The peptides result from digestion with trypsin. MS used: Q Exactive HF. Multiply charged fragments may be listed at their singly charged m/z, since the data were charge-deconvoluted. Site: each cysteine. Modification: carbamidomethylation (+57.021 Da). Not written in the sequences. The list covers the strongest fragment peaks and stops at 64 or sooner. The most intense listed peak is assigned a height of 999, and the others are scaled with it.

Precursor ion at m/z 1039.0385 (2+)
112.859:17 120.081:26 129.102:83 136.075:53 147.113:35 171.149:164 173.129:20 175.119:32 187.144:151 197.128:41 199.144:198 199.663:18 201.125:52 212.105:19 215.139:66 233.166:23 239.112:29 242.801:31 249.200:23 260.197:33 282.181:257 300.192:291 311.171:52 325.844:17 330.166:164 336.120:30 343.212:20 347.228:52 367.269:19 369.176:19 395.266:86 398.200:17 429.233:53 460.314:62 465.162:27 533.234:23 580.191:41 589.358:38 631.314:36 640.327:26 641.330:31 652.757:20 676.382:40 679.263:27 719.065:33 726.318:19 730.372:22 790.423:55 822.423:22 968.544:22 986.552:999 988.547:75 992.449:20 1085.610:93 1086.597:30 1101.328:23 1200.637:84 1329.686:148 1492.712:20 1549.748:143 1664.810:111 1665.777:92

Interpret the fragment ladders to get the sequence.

For precursor m/z 1039.0385 and charge 2+: neutral mass 2076.062 Da.

Take water plus a proton (19.018) as the start and read the y series from the C-terminus:
y1 147.113: +128.095 = K
y2 260.197: +113.084 = L/I
y3 347.228: +87.031 = S
y4 460.314: +113.086 = L/I
y5 589.358: +129.044 = E
y6 676.382: +87.024 = S
y7 790.423: +114.041 = N
y9 986.552: +196.129 = perhaps P + V (order unknown)
y10 1085.610: +99.058 = V
y11 1200.637: +115.027 = D
y12 1329.686: +129.049 = E
y ion 1664.810: +335.124 = an unresolved gap
Mass difference, last y ion to MH+: 412.26 = an unresolved gap

b series, reading in from the N-terminus, initial value a proton (1.007):
b2 199.144: +198.137 = a mass that would fit V + V
b3 300.192: +101.048 = T
b ion 992.449: +692.257 = an unresolved gap

The complement of y 1664.810 lies 113.08 from b 300.192: L/I

That gives [198.137 Da]TL[335.124 Da]EDV[196.129 Da]NSELSLK; these steps do not settle the rest. L = Leu or Ile.

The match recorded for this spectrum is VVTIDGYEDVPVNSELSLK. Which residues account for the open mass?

- VV: calculated 198.137, observed 198.137
- DGY: calculated 335.112, observed 335.124
- PV: calculated 196.121, observed 196.129
Calculated mass 2076.063 Da; observed 2076.062 Da.

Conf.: firm
What each peak is:
129.10	y1-H2O
136.08	Imm-Y
147.11	y1
171.15	a2
187.14	int(TI-CO)
197.13	int(VP)
199.14	b2
215.14	int(TI)
260.20	y2
282.18	b3-H2O
300.19	b3
311.17	int(PVN)
330.17	int(TID)
336.12	int(DGY)
347.23	y3
395.27	b4-H2O
398.20	int(PVNS)
429.23	int(VTID)
460.31	y4
465.16	int(DGYE)
589.36	y5
640.33	int(PVNSEL)
676.38	y6
730.37	b7-H2O
790.42	y7
968.54	y9-H2O
986.55	y9
992.45	b9
1085.61	y10
1200.64	y11
1329.69	y12
1549.75	y14
1664.81	y15